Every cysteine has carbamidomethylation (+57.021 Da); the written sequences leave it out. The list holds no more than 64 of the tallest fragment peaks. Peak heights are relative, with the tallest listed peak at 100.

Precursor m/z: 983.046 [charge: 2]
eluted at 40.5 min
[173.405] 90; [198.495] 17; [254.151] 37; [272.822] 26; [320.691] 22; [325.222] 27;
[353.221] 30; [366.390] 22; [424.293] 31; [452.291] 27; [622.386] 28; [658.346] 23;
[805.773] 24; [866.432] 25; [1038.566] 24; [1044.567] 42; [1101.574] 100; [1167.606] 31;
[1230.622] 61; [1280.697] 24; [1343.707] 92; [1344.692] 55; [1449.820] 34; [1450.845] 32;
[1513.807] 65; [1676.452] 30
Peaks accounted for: b3 254.151 | b4 353.221 | a5 424.293 | b5 452.291 | b7 622.386 | y9 1044.567 | y10 1101.574 | y11 1230.622 | y12 1343.707 | y14-CH4SO 1449.820 | y14 1513.807
Leading candidate: GPVVVGIIEGPAQVVEM[Oxidation]VR
Confidence in the match: 90%
Chemical formula: C87H149N23O26S
Monoisotopic mass: 1964.0765 Da
Explained intensity: 54%
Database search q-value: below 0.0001
Taxon: Ferrimicrobium acidiphilum
Measured neutral mass: 1964.077 Da
Order not shown by the fragments: G1-V3, G6-I7, P11-R19

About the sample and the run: Sample from Ferrimicrobium acidiphilum DSM 19497. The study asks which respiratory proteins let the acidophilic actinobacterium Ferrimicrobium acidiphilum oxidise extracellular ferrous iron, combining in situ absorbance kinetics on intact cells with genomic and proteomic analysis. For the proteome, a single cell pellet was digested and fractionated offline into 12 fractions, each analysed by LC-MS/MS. Sample conditions: strain: DSM 19497; material: cells. Protease used: trypsin. The peptide ions were fragmented by HCD; the mass spectrometer was Orbitrap Fusion.